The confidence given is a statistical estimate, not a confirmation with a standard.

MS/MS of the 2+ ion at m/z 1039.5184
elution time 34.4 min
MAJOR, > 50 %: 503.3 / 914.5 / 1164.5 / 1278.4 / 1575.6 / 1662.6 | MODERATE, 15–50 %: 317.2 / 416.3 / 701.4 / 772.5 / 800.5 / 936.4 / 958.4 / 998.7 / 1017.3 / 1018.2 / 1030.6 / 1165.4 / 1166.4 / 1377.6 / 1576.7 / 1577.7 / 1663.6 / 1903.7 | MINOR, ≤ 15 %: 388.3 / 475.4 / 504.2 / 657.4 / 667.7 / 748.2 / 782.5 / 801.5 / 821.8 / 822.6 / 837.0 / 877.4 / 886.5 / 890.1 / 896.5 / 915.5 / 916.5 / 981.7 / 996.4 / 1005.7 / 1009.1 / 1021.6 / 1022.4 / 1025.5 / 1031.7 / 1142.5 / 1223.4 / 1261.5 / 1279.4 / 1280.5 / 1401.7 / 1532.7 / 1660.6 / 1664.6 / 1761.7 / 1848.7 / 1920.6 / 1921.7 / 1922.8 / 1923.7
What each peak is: 748.2 y6 | 936.4 y8 +ST | 1164.5 y10 +PM | 1278.4 y11 +N | 1377.6 y12 +V | 1575.6 y14 +PT | 1662.6 y15 +S | 1761.7 y16 +V | 317.2 b1 +(tmt)-S | 416.3 b2 +V | 503.3 b3 +S | 701.4 b5 +PT | 800.5 b6 +V | 914.5 b7 +N | 1142.5 b9 +PM | 1401.7 b12 +STA | 1532.7 b13 +M | 1660.6 b14 +Q | 1903.7 b16 +NE | 1261.5 y11-17 | 782.5 b6-18 | 896.5 b7-18 | 388.3 a2 | 475.4 a3 | 772.5 a6 | 886.5 a7 | 1030.6 prec-18(2+) | 504.2 b3 13C | 801.5 b6 13C | 915.5 b7 13C | 1165.4 y10 13C | 1279.4 y11 13C | 1576.7 y14 13C | 1663.6 y15 13C
Matches:
1) (tmt)-SVSPTVNPMSTAMQNER - 0.99
Modifications: a TMT 6/10/11-plex tag on the N-terminus; Molecular formula: C82[13C]4H145N24[15N]O30S2; Calculated mass: 2077.0135 Da; Source protein: Bone morphogenetic protein receptor type-2 (Bmpr2, O35607); Organism: Mus musculus

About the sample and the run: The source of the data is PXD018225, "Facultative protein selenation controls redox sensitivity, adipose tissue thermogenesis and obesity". The material is from Mus musculus. Protease for the digest: trypsin. Instrument: LTQ Orbitrap Velos (fragmentation by CID). The fragment scans are low resolution (about ±0.5 m/z).